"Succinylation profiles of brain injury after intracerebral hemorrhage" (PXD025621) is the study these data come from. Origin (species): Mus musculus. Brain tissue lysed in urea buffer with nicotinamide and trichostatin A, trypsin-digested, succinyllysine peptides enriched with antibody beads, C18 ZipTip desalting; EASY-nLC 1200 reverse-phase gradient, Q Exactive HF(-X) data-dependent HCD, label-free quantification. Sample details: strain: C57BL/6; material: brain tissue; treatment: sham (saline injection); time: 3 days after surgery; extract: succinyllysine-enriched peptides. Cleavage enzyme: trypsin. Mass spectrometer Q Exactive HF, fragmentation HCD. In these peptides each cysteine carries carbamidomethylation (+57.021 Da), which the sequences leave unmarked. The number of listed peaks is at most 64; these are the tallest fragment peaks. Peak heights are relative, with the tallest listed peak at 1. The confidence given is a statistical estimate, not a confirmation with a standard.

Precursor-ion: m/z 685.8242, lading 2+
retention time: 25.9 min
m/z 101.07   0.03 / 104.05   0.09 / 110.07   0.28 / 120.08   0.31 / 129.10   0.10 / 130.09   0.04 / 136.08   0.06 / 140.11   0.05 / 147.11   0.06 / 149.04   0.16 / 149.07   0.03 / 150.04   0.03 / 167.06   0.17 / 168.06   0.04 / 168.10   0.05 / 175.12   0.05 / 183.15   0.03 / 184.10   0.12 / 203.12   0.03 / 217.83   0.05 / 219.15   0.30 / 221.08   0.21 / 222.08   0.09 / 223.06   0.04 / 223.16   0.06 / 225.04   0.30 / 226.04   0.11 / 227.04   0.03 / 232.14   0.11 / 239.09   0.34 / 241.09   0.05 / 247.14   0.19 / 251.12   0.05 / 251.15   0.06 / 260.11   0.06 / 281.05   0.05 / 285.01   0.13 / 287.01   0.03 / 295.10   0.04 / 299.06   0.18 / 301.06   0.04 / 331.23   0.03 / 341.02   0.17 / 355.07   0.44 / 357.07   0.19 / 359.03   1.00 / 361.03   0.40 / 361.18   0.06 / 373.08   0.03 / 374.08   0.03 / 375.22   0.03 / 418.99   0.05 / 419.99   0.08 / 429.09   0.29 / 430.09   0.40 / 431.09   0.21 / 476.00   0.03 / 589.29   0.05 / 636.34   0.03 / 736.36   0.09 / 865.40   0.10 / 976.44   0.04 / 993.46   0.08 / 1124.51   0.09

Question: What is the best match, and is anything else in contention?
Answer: VFMQEFK[Succinyl]EGR
Conf.: 99%

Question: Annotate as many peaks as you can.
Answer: 101.07 = Imm-Q | 104.05 = Imm-M | 120.08 = Imm-F | 175.12 = y1 | 219.15 = a2 | 232.14 = y2 | 247.14 = b2 | 361.18 = y3 | 589.29 = y4 | 736.36 = y5 | 865.40 = y6 | 976.44 = y7-NH3 | 993.46 = y7 | 1124.51 = y8

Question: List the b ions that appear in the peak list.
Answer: b2.

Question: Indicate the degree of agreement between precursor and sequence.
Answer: Calc. m/z 685.8241, error +0.2 ppm.

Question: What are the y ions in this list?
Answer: y1, y2, y3, y4, y5, y6, y7 and y8.